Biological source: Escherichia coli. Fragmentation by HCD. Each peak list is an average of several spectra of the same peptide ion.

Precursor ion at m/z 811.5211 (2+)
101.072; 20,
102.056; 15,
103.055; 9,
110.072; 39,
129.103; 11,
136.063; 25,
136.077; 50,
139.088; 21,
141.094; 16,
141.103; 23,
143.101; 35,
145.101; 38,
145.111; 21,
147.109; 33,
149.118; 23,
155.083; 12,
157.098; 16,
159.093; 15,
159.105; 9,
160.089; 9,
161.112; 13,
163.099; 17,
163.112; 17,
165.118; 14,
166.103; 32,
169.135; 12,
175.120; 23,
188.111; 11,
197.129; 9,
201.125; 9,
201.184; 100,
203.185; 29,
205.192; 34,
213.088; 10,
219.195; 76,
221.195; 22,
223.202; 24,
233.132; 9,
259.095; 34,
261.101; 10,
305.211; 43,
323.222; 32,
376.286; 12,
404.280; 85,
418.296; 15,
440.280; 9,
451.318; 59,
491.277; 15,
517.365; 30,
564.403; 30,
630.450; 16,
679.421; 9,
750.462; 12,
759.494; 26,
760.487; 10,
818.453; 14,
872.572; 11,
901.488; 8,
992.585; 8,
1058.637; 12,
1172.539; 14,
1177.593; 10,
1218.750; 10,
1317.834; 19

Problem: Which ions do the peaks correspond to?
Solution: y1 +K[iTRAQ8plex] (451.318), y2 +L (564.403), y3 +D (679.421), y4 +A (750.462), y6 +EI (992.585), y8 +LL (1218.750), b1 +[iTRAQ8plex]-V (404.280), b2 +L (517.365), b3 +L (630.450), b4 +E (759.494), b5 +I (872.572), b7 +AD (1058.637), a1 (376.286), imm. E (102.056), whole tag (305.211), b4 isotope (760.487)

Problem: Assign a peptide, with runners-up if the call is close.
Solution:
#1 [iTRAQ8plex]-VLLEIADLK[iTRAQ8plex], 0.99

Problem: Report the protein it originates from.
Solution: Oligopeptide transport ATP-binding protein OppF (oppF, P77737), residues 10 to 18.

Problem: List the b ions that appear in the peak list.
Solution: b1, b2, b3, b4, b5 and b7.

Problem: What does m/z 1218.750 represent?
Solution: The ion at m/z 1218.750 is y8, corresponding to the last 8 residues (LLEIADLK), charge 1+.